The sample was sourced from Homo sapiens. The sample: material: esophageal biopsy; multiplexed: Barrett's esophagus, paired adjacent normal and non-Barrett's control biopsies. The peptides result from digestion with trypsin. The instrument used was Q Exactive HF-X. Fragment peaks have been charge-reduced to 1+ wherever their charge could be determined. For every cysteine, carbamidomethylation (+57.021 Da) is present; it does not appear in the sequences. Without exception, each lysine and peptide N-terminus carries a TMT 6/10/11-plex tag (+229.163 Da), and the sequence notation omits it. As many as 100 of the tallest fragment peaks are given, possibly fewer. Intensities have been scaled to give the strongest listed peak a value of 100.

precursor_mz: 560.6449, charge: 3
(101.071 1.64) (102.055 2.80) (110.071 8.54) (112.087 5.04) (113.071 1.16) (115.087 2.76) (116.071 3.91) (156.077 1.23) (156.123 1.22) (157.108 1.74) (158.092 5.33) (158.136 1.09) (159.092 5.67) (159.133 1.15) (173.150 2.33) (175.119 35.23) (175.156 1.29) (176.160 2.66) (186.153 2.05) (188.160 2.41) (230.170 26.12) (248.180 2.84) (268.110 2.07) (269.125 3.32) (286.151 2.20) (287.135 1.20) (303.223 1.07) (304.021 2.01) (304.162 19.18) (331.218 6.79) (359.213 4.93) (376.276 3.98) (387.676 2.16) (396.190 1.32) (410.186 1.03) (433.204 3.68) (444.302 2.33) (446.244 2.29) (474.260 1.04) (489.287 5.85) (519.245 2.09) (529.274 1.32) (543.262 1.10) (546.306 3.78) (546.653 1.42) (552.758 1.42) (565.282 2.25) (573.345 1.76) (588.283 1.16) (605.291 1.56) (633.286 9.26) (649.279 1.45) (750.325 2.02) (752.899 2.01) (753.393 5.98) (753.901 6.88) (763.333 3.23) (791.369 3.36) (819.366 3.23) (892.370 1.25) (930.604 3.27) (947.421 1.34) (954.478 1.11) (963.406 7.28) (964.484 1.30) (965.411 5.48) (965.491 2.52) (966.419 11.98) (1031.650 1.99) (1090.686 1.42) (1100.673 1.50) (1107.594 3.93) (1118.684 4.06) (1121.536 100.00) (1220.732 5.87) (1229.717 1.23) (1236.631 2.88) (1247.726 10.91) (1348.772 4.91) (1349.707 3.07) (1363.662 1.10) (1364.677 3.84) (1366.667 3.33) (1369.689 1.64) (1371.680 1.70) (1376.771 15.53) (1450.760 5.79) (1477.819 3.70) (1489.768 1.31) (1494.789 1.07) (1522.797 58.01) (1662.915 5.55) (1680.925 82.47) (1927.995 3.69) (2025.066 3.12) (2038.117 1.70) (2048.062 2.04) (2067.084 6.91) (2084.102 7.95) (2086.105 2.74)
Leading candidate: TIEKTSEEER (high)
PTMs: only the fixed ones | Monoisotopic mass: 1678.9143 Da | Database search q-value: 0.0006 | Source protein: Golgin subfamily A member 4 (GOLGA4, Q13439) | Precursor neutral mass: 1678.913 Da
Peak identities:
175.119: y1
304.162: y2
433.204: y3
649.279: y5
750.325: y6
1107.594: y7
1236.631: y8
1349.707: y9
331.218: b1
444.302: b2
573.345: b3
930.604: b4
1031.650: b5
1118.684: b6
1247.726: b7
1376.771: b8
157.108: y1-H2O
158.092: y1-NH3
286.151: y2-H2O
287.135: y2-NH3
1100.673: b6-H2O
1229.717: b7-H2O
303.223: a1
1090.686: a6
1348.772: a8
102.055: immonium E
112.087: immonium R-NH3
230.170: intact tag